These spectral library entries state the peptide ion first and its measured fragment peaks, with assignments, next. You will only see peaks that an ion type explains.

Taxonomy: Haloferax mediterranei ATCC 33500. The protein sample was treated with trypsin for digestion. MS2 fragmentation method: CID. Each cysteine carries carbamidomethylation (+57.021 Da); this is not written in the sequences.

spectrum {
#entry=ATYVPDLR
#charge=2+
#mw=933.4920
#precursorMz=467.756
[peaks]
762.414(51) = y6
599.351(23) = y5
500.282(100) = y4
435.218(41) = b4
432.234(14) = y7(2+)
381.706(17) = y6(2+)
318.143(36) = b3-H2O
288.202(71) = y2
250.646(13) = y4(2+)
175.119(10) = y1
173.091(58) = b2
145.098(77) = a2
136.075(87) = imm Y
86.095(17) = imm L/I
72.082(10) = imm V
70.065(15) = imm P
}
P(correct): 0.99

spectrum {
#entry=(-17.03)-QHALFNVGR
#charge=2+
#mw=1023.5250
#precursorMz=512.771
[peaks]
776.437(25) = y7
705.403(66) = y6
694.320(13) = b6
592.321(93) = y5
580.284(21) = b5
503.762(21) = parent-H2O(2+)
445.247(38) = y4
433.214(24) = b4
405.220(25) = a4
331.206(13) = y3
320.134(100) = b3
249.098(81) = b2
232.139(41) = y2
221.102(20) = a2
175.120(21) = y1
157.107(14) = y1-H2O
72.080(13) = imm V
}
P(correct): 0.99

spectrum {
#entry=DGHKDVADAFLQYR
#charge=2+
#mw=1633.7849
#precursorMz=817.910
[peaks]
1056.462(37) = b10
838.357(25) = b8
809.395(100) = parent-NH3(2+)
808.887(40) = parent-H2O(2+)
797.436(71) = y6
731.867(63) = y12(2+)
723.341(35) = b7
553.237(52) = b5
535.225(30) = b5-H2O
438.209(99) = b4
310.119(26) = b3
}
P(correct): 0.90